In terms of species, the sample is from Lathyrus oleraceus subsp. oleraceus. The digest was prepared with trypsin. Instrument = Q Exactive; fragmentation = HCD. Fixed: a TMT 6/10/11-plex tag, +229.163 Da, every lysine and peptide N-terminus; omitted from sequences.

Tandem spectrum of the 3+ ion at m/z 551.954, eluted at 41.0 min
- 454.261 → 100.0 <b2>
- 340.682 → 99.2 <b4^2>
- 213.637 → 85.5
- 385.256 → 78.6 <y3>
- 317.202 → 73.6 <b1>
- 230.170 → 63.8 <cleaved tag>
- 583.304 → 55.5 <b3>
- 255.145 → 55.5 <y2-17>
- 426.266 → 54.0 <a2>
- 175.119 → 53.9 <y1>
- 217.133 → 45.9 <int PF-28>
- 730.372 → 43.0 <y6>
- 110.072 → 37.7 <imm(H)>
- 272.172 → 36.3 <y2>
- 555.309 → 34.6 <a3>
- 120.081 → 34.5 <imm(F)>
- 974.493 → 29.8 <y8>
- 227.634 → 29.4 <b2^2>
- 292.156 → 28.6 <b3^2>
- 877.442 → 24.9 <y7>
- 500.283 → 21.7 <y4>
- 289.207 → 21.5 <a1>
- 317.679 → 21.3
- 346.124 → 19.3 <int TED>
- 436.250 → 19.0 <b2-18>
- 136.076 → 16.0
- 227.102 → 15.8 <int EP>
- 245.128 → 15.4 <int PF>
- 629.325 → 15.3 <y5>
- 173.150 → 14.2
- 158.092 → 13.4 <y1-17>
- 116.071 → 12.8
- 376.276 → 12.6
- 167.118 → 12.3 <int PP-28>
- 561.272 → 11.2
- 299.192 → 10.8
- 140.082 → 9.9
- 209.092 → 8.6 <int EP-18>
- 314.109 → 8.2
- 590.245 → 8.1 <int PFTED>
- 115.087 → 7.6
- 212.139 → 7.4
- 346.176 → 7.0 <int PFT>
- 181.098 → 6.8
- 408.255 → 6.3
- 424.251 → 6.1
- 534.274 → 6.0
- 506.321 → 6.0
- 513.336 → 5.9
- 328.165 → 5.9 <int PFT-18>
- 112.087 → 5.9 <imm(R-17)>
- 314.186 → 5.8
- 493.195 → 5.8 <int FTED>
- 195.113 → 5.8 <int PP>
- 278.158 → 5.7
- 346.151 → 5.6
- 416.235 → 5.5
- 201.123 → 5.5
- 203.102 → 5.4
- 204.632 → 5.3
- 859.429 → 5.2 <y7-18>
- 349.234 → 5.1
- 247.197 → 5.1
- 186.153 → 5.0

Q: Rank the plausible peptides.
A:
- SHEPPFTEDLPR: near certain, 99%

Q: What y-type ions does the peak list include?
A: y1, y2, y3, y4, y5, y6, y7 and y8.

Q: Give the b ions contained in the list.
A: b1, b2, b3 and b4.

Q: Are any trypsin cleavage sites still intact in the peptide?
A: Count: 0.